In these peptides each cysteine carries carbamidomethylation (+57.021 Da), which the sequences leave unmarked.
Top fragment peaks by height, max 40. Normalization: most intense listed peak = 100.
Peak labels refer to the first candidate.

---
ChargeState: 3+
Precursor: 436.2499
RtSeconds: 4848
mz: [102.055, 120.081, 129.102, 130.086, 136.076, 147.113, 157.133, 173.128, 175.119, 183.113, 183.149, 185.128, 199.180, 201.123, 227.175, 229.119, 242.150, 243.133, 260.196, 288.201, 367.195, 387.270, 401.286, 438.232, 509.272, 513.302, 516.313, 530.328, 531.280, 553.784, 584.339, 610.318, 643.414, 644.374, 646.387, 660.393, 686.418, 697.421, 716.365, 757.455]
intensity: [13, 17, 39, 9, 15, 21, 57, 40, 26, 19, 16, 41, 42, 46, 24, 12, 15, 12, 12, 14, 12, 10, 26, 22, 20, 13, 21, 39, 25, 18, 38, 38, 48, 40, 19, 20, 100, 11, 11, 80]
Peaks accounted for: 129.102: y1-H2O; 130.086: y1-NH3; 136.076: Imm-Y; 147.113: y1; 367.195: y3; 438.232: y4; 509.272: y5; 513.302: b5; 584.339: b6; 610.318: y6; 697.421: b7
Likeliest peptide: KGVLDALTAAGYK
Confidence: 99%
Alternative assignments: n/a
Modifications: none | Formula: C59H99N15O18 | Calculated monoisotopic mass: 1305.7293 Da | Explained intensity: 22% | Backbone bonds with an ion: 7 of 12 | Measured neutral mass: 1305.728 Da

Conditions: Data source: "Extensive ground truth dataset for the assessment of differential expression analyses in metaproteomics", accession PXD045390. The digestion used trypsin. MS instrument: Orbitrap Exploris 480 | fragmentation: HCD.